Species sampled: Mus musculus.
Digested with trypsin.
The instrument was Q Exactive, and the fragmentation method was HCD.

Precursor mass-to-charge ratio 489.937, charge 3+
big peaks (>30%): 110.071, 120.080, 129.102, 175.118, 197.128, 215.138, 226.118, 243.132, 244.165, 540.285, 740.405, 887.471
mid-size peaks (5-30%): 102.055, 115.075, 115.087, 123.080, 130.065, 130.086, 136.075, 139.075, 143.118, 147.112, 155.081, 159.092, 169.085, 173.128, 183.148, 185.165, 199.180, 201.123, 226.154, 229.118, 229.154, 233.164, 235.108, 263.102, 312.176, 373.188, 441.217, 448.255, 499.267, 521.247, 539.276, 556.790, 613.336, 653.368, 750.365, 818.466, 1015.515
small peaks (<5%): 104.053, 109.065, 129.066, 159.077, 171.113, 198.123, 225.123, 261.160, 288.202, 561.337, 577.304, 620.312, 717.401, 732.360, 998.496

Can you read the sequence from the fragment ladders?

The precursor at m/z 489.937 with charge 3+ has a neutral mass of 1466.789 Da.

Beginning at water plus a proton (19.018), read the y ions from the C-terminus:
y1 175.118: +156.100 = R
y2 312.176: +137.058 = H
y3 441.217: +129.041 = E
y4 540.285: +99.068 = V
y5 653.368: +113.083 = L/I
y6 740.405: +87.037 = S
y7 887.471: +147.066 = F
y8 1015.515: +128.044 = Q
MH+ minus the last y ion: 452.28 = unidentified residues

Putting the steps together: <452.28>QFSLVEHR. This is not a full sequence. Read L as L or I.

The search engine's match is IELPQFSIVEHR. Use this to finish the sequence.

452.28: IELP, 452.263 by calculation
Calculated mass 1466.788 Da; observed 1466.789 Da.

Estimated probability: 99%
Marked peaks: {"102.06": "immonium E", "110.07": "immonium H", "120.08": "immonium F", "173.13": "int. SI-CO", "175.12": "y1", "198.12": "int. PQ-CO", "201.12": "int. SI", "215.14": "a2", "225.12": "b2-H2O", "226.12": "int. PQ", "229.12": "int. VE", "235.11": "int. FS", "243.13": "b2", "312.18": "y2", "373.19": "int. PQF", "441.22": "y3", "499.27": "y8-H2O++", "540.29": "y4", "556.79": "y9++", "613.34": "y10++", "653.37": "y5", "740.41": "y6", "887.47": "y7", "998.50": "y8-NH3", "1015.52": "y8"}